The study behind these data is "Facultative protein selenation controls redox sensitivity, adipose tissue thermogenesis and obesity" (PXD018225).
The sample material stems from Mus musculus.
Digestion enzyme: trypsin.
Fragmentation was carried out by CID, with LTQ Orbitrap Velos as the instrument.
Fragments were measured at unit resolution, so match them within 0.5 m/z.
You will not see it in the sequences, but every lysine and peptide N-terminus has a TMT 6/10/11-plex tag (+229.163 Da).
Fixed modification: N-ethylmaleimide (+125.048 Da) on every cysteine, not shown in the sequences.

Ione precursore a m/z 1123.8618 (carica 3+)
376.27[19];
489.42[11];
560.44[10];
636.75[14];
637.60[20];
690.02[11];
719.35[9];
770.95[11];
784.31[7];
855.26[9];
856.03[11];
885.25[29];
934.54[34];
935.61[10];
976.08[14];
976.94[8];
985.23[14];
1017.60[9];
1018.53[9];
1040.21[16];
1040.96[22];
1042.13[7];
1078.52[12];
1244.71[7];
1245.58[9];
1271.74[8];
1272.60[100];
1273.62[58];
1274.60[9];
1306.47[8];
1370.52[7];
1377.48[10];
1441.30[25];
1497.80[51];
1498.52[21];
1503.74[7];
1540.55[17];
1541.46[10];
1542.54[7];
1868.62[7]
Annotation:
376.27  y1
489.42  y2
560.44  y3
636.75  y11^2
719.35  b4
770.95  b10^2
934.54  b12^2
976.08  b13-H2O^2
985.23  b13^2
1017.60  y8
1078.52  b7
1272.60  y11
1273.62  y11 13C
1306.47  b8
1370.52  b21^2
1377.48  b9
1441.30  b23^2
1497.80  b24^2
1540.55  b10
1541.46  b10 13C
Suggested sequence: MTEQPMMCAYCVTEPSAGS[Formyl]DVAAIK
P(correct): 35%
Other possibilities: none found
Precursor neutral mass: 3368.564 Da